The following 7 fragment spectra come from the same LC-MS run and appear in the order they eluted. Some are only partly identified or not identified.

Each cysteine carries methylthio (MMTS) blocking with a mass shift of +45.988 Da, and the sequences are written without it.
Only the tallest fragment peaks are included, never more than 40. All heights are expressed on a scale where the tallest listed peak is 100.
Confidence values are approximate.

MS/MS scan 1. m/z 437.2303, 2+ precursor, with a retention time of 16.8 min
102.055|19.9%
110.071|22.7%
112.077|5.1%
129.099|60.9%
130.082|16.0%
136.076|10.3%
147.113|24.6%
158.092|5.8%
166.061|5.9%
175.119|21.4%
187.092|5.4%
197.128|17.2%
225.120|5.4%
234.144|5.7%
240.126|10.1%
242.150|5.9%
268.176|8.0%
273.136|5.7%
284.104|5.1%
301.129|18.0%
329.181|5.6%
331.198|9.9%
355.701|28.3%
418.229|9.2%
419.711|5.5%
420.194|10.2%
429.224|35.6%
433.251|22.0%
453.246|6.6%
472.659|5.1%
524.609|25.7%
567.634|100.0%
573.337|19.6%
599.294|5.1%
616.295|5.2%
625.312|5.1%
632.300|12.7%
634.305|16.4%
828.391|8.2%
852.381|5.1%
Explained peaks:
imm H: 110.071
imm Y: 136.076
y1: 147.113
a2: 273.136
b2: 301.129
y6^2+: 355.701
y5: 573.337
b5: 599.294
Proposed peptide: YHGQIQK
Confidence: uncertain

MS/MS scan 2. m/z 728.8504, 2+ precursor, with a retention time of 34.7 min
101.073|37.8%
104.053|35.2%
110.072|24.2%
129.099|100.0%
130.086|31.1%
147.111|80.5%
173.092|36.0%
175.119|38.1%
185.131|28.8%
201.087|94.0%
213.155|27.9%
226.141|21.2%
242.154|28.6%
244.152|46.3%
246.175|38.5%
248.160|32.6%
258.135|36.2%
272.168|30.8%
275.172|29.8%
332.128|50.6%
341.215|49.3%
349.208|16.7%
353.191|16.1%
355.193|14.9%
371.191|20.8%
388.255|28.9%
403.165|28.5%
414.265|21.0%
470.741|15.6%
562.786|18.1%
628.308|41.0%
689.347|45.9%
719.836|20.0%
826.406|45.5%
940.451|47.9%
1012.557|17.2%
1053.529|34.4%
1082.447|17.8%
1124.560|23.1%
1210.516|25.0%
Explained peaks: nothing assigned
Proposed peptide: no reliable match

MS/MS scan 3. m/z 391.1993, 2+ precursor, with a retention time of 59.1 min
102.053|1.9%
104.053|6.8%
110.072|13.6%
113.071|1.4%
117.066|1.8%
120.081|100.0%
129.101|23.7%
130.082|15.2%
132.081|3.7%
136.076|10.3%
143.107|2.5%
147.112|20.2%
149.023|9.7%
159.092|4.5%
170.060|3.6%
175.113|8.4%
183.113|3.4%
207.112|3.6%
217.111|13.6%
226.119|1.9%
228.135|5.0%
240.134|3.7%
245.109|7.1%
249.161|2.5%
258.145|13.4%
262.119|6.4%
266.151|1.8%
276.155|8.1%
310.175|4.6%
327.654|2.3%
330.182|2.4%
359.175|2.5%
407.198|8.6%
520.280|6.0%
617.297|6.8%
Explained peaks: nothing assigned
Proposed peptide: unknown

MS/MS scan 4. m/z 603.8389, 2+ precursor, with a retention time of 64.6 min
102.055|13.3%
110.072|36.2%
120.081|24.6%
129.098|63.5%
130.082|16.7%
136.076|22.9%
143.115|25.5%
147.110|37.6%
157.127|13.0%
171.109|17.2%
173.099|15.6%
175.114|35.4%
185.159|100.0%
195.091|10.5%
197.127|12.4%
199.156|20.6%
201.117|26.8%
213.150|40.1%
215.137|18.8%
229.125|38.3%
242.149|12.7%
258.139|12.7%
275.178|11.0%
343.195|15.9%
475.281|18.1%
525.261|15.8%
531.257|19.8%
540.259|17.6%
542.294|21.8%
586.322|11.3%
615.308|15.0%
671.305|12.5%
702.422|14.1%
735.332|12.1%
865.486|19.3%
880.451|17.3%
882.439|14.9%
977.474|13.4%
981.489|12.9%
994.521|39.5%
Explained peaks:
imm E: 102.055
imm Y: 136.076
y6-NH3^2+: 343.195
y4: 475.281
b5-H2O: 586.322
y6: 702.422
y7: 865.486
y8: 994.521
Proposed peptide: IVEYVQSLQK
Confidence: probable

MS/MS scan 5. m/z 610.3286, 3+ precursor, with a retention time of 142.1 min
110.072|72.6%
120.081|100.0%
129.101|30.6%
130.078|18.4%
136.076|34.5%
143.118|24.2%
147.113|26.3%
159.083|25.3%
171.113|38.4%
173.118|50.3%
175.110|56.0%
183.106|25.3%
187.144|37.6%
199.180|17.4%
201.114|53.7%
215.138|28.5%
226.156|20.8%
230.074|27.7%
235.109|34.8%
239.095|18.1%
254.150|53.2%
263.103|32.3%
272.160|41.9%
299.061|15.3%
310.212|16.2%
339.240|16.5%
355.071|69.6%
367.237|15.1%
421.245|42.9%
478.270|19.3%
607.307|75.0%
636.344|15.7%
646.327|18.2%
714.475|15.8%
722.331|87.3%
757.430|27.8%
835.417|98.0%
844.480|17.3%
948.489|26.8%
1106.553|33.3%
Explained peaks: nothing assigned
Proposed peptide: no peptide assigned

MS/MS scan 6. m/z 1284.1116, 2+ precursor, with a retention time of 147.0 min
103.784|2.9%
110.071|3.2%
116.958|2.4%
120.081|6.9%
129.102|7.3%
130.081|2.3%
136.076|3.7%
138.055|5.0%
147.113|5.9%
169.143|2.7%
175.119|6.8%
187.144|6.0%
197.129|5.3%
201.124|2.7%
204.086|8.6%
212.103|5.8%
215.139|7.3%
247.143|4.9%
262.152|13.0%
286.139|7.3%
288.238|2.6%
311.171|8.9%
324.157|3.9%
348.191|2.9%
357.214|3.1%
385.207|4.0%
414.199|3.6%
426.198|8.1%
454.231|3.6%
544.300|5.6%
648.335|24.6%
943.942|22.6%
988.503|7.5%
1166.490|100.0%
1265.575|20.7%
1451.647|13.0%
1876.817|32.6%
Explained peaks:
imm F: 120.081
y1: 175.119
a2: 187.144
b2-H2O: 197.129
internal-PN: 212.103
b2: 215.139
y2: 262.152
internal-PNV: 311.171
internal-PNVD: 426.198
b5: 544.300
y11: 1166.490
y12: 1265.575
y14: 1451.647
y18: 1876.817
Proposed peptide: TILDTFPNVDSVVPGTCIGNTDSR
Confidence: probable

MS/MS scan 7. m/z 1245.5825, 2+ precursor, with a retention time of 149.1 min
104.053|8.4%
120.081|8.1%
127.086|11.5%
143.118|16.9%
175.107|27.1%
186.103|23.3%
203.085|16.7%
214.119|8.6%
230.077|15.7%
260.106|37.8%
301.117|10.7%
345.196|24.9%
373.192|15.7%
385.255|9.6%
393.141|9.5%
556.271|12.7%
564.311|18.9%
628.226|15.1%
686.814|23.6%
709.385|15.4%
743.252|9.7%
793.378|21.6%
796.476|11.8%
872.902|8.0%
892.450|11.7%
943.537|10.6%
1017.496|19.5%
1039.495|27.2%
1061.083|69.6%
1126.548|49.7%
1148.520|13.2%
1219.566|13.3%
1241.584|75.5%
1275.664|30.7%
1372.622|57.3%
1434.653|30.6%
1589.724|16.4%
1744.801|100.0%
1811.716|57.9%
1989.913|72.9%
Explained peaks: nothing assigned
Proposed peptide: unidentified

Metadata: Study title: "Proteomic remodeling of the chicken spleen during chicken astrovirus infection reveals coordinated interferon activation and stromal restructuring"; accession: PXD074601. Biological source: Gallus gallus. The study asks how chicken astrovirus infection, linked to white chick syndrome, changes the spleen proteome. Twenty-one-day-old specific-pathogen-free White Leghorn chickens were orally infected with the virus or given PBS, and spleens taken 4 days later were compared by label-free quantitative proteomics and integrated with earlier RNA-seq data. Experimental condition: strain: specific-pathogen-free White Leghorn; material: spleen; time: 4 days post-infection. The peptides result from digestion with trypsin. Spectrometer: Q Exactive.